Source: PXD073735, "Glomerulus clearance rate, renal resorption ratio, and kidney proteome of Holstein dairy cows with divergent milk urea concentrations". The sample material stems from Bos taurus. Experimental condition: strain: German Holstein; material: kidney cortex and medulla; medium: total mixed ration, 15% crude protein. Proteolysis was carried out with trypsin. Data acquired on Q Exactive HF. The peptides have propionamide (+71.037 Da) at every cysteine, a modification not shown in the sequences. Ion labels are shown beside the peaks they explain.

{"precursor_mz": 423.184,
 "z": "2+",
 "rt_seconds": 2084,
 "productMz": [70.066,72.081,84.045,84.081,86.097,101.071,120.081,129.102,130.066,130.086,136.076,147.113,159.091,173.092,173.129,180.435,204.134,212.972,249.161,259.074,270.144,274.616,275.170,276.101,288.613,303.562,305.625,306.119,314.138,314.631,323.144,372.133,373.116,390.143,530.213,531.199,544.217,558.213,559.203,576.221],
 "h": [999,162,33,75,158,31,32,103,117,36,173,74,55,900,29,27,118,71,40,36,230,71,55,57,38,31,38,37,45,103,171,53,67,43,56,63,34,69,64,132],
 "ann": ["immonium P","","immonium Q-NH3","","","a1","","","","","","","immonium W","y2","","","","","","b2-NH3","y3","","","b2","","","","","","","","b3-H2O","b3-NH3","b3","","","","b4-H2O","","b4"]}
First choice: QM[Oxidation]NWPPG
Reliability: very high
Mods: oxidation on M2 | Calculated mass: 844.3538 Da | Share of listed intensity explained: 57% | Backbone bonds with an ion: 4 of 6 | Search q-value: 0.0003 | Precursor neutral mass: 844.353 Da